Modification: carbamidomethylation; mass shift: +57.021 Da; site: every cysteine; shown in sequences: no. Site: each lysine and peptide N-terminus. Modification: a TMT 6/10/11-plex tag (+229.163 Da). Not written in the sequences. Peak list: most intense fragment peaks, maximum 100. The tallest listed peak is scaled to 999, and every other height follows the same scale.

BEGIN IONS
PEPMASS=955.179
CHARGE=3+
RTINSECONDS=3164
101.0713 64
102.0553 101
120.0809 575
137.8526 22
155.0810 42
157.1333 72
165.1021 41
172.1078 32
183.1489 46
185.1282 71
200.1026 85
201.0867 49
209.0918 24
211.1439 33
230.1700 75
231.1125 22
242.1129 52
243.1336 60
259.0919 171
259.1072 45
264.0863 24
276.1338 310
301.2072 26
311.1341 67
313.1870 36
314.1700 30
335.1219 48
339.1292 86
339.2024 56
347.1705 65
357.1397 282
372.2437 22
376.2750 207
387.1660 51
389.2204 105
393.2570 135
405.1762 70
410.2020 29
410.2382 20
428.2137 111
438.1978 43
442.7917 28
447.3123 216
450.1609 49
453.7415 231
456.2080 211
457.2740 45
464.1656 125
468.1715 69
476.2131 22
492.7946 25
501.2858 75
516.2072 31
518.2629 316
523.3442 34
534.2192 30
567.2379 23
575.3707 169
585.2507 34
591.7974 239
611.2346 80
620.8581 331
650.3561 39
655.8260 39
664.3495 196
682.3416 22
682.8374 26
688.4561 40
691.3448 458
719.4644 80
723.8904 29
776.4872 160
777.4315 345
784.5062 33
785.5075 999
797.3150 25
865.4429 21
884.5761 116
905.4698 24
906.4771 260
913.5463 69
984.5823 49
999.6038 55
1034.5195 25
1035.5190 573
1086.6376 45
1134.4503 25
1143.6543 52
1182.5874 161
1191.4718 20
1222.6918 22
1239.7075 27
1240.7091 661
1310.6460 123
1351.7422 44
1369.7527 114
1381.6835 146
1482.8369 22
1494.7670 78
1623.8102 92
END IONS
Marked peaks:
y1 +K 376.2750
y2 +A 447.3123
y3 +Q 575.3707
y4 +L 688.4561
y5 +P 785.5075
y5++ 393.2570
y6 +V 884.5761
y6++ 442.7917
y7 +D 999.6038
y8 +S 1086.6376
y9 +G 1143.6543
y10 +P 1240.7091
y10++ 620.8581
y11 +E 1369.7527
y12 +I 1482.8369
b1 +A 301.2072
b2 +A 372.2437
b3 +E 501.2858
b4 +Y 664.3495
b5 +I 777.4315
b6 +E 906.4771
b7 +E 1035.5190
b8 +F 1182.5874
b9 +Q 1310.6460
b10 +A 1381.6835
b11 +I 1494.7670
b12 +E 1623.8102
y10-H2O 1222.6918
y11-H2O 1351.7422
int. PG 155.0810
int. AI-CO 157.1333
int. QA-CO 172.1078
int. PL-CO 183.1489
int. AI 185.1282
int. QA 200.1026
int. AE 201.0867
int. PL 211.1439
int. PGS 242.1129
int. IE 243.1336
int. EE 259.0919
int. FQ 276.1338
int. QAI 313.1870
int. AIE 314.1700
int. PLQ 339.2024
int. FQA 347.1705
int. PGSD 357.1397
int. EFQ-H2O 387.1660
int. EFQ 405.1762
int. PLQA 410.2382
int. PGSDV 456.2080
int. EFQA 476.2131
int. EEFQ 534.2192
immonium Q 101.0713
immonium E 102.0553
immonium F 120.0809
cleaved tag 230.1700
Peptide: AAEYIEEFQAIEPGSDVPLQAK
Match confidence: high
Intensity explained: 72%
Cleavages seen: 21 of 21
Precursor neutral mass: 2862.515 Da

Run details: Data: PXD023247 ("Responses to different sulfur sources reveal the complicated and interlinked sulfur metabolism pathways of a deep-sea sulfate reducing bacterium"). The material is from Oceanidesulfovibrio marinus. Enzyme used for proteolysis: trypsin. The measurements used Q Exactive Plus as the mass spectrometer and HCD for fragmentation.